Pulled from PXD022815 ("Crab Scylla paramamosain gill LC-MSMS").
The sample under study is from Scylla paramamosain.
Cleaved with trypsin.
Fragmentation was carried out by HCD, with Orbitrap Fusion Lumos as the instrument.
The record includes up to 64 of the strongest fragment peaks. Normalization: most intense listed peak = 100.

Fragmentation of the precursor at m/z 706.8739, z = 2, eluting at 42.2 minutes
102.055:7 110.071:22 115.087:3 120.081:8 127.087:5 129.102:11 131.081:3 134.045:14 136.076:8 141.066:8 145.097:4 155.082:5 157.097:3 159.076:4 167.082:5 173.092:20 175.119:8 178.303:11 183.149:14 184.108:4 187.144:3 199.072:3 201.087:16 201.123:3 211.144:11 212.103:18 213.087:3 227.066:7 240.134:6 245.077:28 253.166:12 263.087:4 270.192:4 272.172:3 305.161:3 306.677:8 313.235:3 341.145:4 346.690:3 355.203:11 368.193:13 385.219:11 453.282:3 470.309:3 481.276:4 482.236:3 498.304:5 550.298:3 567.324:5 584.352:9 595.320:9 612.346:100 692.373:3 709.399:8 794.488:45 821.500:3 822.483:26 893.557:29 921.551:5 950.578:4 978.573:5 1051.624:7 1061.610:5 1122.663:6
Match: LRDLNPLVGTAED
Posterior probability: 0.99
PTMs: none
Monoisotopic mass: 1411.7307 Da
Precursor error: +1.8 ppm
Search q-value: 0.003
Cleavage: one end was not made by the enzyme
Residues the ladder does not order: L1-R2, T10-A11
Explained peaks: 134.045 [y1 +D], 263.087 [y2 +E], 270.192 [b2 +LR], 385.219 [b3 +D], 498.304 [b4 +L], 612.346 [b5 +N], 709.399 [b6 +P], 355.203 [b6++], 822.483 [b7 +L], 921.551 [b8 +V], 978.573 [b9 +G], 245.077 [y2-H2O], 253.166 [b2-NH3], 368.193 [b3-NH3], 481.276 [b4-NH3], 595.320 [b5-NH3], 692.373 [b6-NH3], 346.690 [b6-NH3++], 1061.610 [b10-H2O], 567.324 [b11-NH3++], 470.309 [a4], 584.352 [a5], 794.488 [a7], 893.557 [a8], 950.578 [a9], 129.102 [internal-VG-CO], 131.081 [internal-GT-CO], 141.066 [internal-GT-H2O], 145.097 [internal-TA-CO], 155.082 [internal-TA-H2O], 157.097 [internal-VG], 159.076 [internal-GT], 173.092 [internal-TA], 183.149 [internal-PL-CO], 184.108 [internal-NP-CO], 201.087 [internal-AE], 211.144 [internal-PL], 212.103 [internal-NP], 102.055 [imm. E]